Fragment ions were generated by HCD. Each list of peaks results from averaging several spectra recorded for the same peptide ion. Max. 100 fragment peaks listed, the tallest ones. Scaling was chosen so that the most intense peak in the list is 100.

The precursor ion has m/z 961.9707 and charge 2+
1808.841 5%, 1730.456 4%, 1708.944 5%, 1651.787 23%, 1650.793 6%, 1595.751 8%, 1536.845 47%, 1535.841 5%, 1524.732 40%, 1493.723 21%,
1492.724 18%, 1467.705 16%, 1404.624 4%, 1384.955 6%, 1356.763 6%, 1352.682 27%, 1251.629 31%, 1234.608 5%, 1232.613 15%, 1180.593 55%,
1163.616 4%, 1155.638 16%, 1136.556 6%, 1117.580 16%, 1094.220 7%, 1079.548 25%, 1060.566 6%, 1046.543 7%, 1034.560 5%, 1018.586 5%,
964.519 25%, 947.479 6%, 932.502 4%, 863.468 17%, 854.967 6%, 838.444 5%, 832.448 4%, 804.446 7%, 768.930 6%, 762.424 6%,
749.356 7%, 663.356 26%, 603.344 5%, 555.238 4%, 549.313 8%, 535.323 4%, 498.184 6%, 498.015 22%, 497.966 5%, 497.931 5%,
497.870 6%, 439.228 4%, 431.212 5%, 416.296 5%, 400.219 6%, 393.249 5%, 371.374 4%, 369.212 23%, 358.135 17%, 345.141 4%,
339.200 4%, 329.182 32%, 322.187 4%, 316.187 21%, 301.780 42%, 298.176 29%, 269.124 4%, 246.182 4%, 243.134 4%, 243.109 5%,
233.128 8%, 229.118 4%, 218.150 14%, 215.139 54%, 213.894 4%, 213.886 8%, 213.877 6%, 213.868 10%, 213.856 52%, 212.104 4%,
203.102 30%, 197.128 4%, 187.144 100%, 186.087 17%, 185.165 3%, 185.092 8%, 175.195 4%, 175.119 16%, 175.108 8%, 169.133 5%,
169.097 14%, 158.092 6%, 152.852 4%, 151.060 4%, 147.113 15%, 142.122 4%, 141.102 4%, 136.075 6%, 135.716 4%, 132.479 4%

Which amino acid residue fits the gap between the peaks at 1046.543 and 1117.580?
Subtraction gives 71.037, which matches the residue mass of alanine (A) (71.037).

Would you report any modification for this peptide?
No modification to report.

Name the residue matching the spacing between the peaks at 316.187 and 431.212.
The observed gap, 115.025, agrees with the residue mass of aspartate (D), 115.027.

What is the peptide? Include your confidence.
TTLDPYDANDTLSQAVAK
Confidence: 99%

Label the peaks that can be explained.
147.113 = y1, 218.150 = y2, 603.344 = y6, 932.502 = y9, 1046.543 = y10, 1117.580 = y11, 1232.613 = y12, 1492.724 = y14, 203.102 = b2, 316.187 = b3, 431.212 = b4, 185.092 = b2-H2O, 298.176 = b3-H2O, 175.108 = a2, 136.075 = Imm-Y, 1493.723 = y14+i